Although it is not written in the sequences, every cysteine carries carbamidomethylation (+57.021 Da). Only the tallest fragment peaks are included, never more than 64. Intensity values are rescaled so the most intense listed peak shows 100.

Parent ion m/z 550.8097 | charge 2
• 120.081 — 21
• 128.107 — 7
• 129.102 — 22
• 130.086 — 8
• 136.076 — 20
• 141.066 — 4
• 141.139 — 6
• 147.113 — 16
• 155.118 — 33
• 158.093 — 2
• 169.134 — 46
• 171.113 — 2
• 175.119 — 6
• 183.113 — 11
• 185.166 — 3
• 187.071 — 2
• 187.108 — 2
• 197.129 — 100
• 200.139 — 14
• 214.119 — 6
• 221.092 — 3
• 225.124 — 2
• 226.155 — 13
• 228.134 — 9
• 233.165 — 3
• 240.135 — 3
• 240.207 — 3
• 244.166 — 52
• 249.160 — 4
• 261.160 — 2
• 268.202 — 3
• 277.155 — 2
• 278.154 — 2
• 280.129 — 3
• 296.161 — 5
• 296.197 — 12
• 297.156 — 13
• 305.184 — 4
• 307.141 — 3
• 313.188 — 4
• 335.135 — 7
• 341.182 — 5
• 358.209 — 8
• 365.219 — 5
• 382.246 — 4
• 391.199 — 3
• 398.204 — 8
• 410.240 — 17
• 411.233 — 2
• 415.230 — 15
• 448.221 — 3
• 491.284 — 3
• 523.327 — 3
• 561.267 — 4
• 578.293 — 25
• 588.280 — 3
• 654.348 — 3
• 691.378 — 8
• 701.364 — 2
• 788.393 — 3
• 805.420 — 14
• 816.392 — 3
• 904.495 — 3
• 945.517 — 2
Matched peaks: 129.102 y1-18; 130.086 y1-17; 136.076 Y immonium; 147.113 y1; 169.134 a2; 197.129 b2; 200.139 internal NI-28; 214.119 internal VN; 221.092 internal YG; 226.155 y2-18; 228.134 internal NI; 244.166 y2; 249.160 internal IY-28; 268.202 a3; 277.155 internal IY; 296.197 b3; 335.135 internal YGN; 341.182 y3-17; 358.209 y3; 382.246 a4; 391.199 internal NIY; 398.204 y4-17; 410.240 b4; 415.230 y4; 448.221 internal NIYG; 523.327 b5; 561.267 y5-17; 578.293 y5; 691.378 y6; 788.393 y7-17; 805.420 y7; 904.495 y8
Peptide candidates:
- (+26)-LGVNIYGNPK - 90%
Calculated mass: 1099.6026 Da
Precursor error: +2.0 ppm
Matched intensity: 73%
Bond coverage: 8 of 9
From protein: Small ribosomal subunit protein uS4 (rpsD, Q73LC2)
Position in protein: 14-23
Species: Treponema denticola
Observed mass: 1099.605 Da

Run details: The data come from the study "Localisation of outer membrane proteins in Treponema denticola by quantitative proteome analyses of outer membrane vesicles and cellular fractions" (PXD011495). The sample originates from Treponema denticola ATCC 35405. Sample details: strain: ATCC 35405. Peptides were produced with trypsin as the protease. The instrument was Q Exactive, and the fragmentation method was HCD.